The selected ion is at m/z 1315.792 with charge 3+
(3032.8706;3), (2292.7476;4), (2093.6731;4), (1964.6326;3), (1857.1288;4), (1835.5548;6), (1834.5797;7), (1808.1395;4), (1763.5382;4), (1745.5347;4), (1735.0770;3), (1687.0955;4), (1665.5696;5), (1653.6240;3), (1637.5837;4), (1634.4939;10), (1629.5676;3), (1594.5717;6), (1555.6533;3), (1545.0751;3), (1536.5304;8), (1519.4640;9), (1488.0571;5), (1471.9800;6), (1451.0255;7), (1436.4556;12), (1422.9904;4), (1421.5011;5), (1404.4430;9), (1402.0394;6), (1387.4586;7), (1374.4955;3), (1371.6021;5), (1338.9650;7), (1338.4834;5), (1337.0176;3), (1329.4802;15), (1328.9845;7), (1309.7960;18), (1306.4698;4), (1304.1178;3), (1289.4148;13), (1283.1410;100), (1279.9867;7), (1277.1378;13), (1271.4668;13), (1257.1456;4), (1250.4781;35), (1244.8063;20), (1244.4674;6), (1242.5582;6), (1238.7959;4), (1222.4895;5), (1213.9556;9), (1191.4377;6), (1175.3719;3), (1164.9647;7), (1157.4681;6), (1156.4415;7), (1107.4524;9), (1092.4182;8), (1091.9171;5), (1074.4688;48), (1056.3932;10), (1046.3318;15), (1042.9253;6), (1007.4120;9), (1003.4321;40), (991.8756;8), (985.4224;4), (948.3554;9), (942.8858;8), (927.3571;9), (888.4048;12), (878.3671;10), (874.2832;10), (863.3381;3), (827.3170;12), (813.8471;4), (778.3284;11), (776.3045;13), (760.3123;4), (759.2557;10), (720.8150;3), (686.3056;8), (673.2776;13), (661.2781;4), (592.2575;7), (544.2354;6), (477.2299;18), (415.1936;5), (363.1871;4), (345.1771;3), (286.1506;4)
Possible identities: {"REEEESKDAPAES(ph)DAEEEAEDDDNEGDDS(ph)DNESK": "99%"}
Mods: phosphorylation on S13 and phosphorylation on S29; Chemical formula: C144H219N41O85P2; Monoisotopic mass: 3944.3550 Da; Share of listed intensity explained: 79%; Cleavages seen: 26 of 33; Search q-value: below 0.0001
Peak labels:
| m/z | ion |
|---|---|
| 286.15 | b2 |
| 345.18 | y3-H2O |
| 363.19 | y3 |
| 415.19 | b3 |
| 477.23 | y4 |
| 544.24 | b4 |
| 592.26 | y5 |
| 661.28 | y6-H3PO4 |
| 673.28 | b5 |
| 686.31 | b12++ |
| 720.82 | b13-H3PO4++ |
| 759.26 | y6 |
| 760.31 | b6 |
| 776.30 | y7-H3PO4 |
| 778.33 | b14-H3PO4++ |
| 813.85 | b15-H3PO4++ |
| 827.32 | b14++ |
| 874.28 | y7 |
| 878.37 | b16-H3PO4++ |
| 888.40 | b7 |
| 927.36 | b16++ |
| 942.89 | b17-H3PO4++ |
| 948.36 | y9-H3PO4 |
| 985.42 | b8-H2O |
| 991.88 | b17++ |
| 1003.43 | b8 |
| 1007.41 | b18-H3PO4++ |
| 1042.93 | b19-H3PO4++ |
| 1046.33 | y9 |
| 1056.39 | b18++ |
| 1074.47 | b9 |
| 1091.92 | b19++ |
| 1092.42 | b19++ iso1 |
| 1107.45 | b20-H3PO4++ |
| 1156.44 | b20++ |
| 1164.96 | b21-H3PO4++ |
| 1175.37 | y10 |
| 1191.44 | y11-H3PO4 |
| 1213.96 | b21++ |
| 1242.56 | b11 |
| 1271.47 | b22++ |
| 1279.99 | b23-H3PO4++ |
| 1283.14 | precursor-H3PO4+++ |
| 1289.41 | y11 |
| 1306.47 | y12-H3PO4 |
| 1309.80 | precursor-H2O+++ |
| 1328.98 | b23++ |
| 1329.48 | b23++ iso1 |
| 1337.02 | b24-H3PO4++ |
| 1371.60 | b12 |
| 1387.46 | y25-H3PO4++ |
| 1404.44 | y12 |
| 1421.50 | y13-H3PO4 |
| 1422.99 | y26-H3PO4++ |
| 1436.46 | y25++ |
| 1471.98 | y26++ |
| 1519.46 | y13 |
| 1545.08 | b28-H3PO4++ |
| 1555.65 | b14-H3PO4 |
| 1634.49 | y14 |
| 1653.62 | b14 |
| 1665.57 | y15-H3PO4 |
| 1735.08 | b30++ |
| 1745.53 | y15-H2O |
| 1763.54 | y15 |
| 1834.58 | y16 |
| 2292.75 | y20 |

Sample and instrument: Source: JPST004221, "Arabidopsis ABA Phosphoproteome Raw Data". Organism of origin: Arabidopsis thaliana. The study tracks how the Arabidopsis phosphoproteome responds to abscisic acid over time in shoots and roots. Two-week-old wild-type Col-0 seedlings were treated with 50 µM ABA for 0, 15, 30 and 90 min, with three independent biological replicates per condition. Sample details: strain: Col-0; genotype: wild type; material: root; treatment: abscisic acid (ABA); dose: 50 µM; time: 0 min; extract: phosphopeptide enrichment (HAMMOC). The proteins underwent trypsin digestion. Setup: Q Exactive, HCD.